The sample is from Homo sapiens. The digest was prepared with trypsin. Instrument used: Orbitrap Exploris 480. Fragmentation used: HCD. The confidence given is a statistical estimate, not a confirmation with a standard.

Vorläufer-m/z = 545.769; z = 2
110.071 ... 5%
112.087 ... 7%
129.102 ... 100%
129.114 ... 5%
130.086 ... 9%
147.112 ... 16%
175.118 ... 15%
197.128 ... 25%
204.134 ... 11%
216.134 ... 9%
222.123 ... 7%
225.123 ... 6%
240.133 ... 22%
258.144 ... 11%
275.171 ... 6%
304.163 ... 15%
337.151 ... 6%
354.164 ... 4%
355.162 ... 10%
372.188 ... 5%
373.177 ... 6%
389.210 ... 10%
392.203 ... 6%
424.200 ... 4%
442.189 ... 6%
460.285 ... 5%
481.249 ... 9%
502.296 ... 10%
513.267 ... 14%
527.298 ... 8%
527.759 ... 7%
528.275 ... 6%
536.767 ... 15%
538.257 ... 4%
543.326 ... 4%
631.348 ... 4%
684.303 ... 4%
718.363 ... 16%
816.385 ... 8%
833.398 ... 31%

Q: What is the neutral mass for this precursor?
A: Subtract 1.00728 from the m/z and multiply the result by 2: 1089.523 Da.

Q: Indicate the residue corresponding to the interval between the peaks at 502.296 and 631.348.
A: The match is glutamate (E): gap 129.052, residue mass 129.043.

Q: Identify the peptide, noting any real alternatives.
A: EKDSELNQK
Probability correct: 99%
Close rivals: none

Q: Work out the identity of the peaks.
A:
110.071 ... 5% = unknown
112.087 ... 7% = unknown
129.102 ... 100% = y1-H2O+
129.114 ... 5% = unknown
130.086 ... 9% = y1-NH3+
147.112 ... 16% = y1+
175.118 ... 15% = unknown
197.128 ... 25% = unknown
204.134 ... 11% = unknown
216.134 ... 9% = unknown
222.123 ... 7% = unknown
225.123 ... 6% = unknown
240.133 ... 22% = b2-H2O+
258.144 ... 11% = b2+
275.171 ... 6% = y2+
304.163 ... 15% = unknown
337.151 ... 6% = unknown
354.164 ... 4% = unknown
355.162 ... 10% = b3-H2O+
372.188 ... 5% = y3-NH3+
373.177 ... 6% = b3+
389.210 ... 10% = y3+
392.203 ... 6% = unknown
424.200 ... 4% = unknown
442.189 ... 6% = b4-H2O+
460.285 ... 5% = unknown
481.249 ... 9% = y8++
502.296 ... 10% = y4+
513.267 ... 14% = unknown
527.298 ... 8% = unknown
527.759 ... 7% = unknown
528.275 ... 6% = unknown
536.767 ... 15% = parent-H2O++
538.257 ... 4% = unknown
543.326 ... 4% = unknown
631.348 ... 4% = y5+
684.303 ... 4% = unknown
718.363 ... 16% = y6+
816.385 ... 8% = unknown
833.398 ... 31% = y7+